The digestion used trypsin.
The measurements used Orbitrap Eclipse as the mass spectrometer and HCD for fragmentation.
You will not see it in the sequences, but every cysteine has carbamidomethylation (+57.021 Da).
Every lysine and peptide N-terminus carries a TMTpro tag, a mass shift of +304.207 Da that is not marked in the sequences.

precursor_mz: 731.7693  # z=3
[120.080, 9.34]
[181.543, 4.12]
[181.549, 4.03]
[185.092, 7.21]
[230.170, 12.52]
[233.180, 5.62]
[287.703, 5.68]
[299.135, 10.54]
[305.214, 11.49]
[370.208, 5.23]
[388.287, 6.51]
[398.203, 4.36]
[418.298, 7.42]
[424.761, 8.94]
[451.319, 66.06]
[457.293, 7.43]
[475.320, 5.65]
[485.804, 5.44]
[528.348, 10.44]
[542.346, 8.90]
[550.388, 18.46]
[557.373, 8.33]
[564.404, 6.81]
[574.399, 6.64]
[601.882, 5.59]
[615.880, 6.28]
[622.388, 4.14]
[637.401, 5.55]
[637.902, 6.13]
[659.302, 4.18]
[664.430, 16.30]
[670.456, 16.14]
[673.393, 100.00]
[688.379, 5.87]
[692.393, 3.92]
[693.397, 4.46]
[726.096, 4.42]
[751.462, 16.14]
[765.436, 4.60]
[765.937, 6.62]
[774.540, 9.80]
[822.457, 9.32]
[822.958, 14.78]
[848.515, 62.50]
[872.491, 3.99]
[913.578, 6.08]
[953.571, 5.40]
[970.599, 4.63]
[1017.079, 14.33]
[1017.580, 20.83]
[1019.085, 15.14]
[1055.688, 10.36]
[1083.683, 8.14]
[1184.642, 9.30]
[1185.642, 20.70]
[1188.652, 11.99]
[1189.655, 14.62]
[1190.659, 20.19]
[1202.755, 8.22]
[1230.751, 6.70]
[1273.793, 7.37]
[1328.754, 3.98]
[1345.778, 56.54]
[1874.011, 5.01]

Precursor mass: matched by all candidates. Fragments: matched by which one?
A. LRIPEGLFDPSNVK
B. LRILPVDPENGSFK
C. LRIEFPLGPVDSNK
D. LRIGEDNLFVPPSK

Candidate A.

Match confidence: 0.99
Fragment matches:
- 673.393: b9²⁺
- 451.319: y1
- 848.515: y5
- 1345.778: b9
- 550.388: y2
- 664.430: y3
- 670.456: b3-NH3
- 751.462: y4
- 822.958: b12²⁺ iso1
- 305.214: tag ion
- 299.135: int. PSN
- 1055.688: a7
- 120.080: F immonium
- 822.457: b12²⁺
- 424.761: y5²⁺
- 542.346: b7²⁺
- 557.373: b2-NH3
- 1202.755: a8
- 1083.683: b7
- 457.293: b5²⁺
- 418.298: b1
- 185.092: int. PS
- 1230.751: b8
- 574.399: b2
- 765.937: b11²⁺ iso1
- 615.880: b8²⁺
- 913.578: b5
- 287.703: b2²⁺
- 485.804: b6²⁺
- 953.571: b6-NH3
- 970.599: b6
- 765.436: b11²⁺
- 726.096: p-NH3³⁺
- 398.203: int. PSNV
- 659.302: int. PEGLFD
- 1328.754: b9-NH3